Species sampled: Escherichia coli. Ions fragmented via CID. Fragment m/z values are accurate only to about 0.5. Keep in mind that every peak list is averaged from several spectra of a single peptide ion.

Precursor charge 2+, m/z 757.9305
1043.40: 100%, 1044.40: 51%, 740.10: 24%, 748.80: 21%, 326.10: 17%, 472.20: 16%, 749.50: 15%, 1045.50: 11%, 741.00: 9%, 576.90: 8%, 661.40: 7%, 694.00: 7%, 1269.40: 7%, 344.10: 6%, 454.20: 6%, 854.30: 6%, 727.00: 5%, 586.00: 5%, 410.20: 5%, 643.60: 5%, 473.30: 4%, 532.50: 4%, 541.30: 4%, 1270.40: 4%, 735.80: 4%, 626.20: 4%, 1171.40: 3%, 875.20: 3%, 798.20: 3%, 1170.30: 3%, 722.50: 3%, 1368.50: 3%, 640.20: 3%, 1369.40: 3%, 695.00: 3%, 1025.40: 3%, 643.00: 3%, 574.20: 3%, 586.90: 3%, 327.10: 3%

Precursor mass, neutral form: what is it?
The calculation (m/z − 1.00728) × 2 returns 1513.846 Da.

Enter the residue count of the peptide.
Peptide length = 17 residues.

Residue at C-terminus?
Lysine (K)

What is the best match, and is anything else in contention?
AGTGGKPATLSTGAVVK
Chance of being right: 99%

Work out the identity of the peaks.
326.10 = b5-H2O | 344.10 = b5 | 454.20 = b6-H2O | 472.20 = b6 | 541.30 = a7 | 574.20 = y6 | 640.20 = b8 | 661.40 = y7 | 694.00 = y15 2+ | 722.50 = y16 2+ | 748.80 = precursor-H2O 2+ | 854.30 = b10 | 1043.40 = y11 | 1044.40 = y11 13C | 1269.40 = b15 | 1270.40 = b15 13C

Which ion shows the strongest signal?
At m/z 1043.40 the ion is y11, which denotes the last 11 residues (PATLSTGAVVK), charge 1+.

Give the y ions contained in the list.
y6, y7, y11, y15 and y16.

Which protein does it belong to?
Elongation factor P (efp, P0A6N4), residues 147 to 163.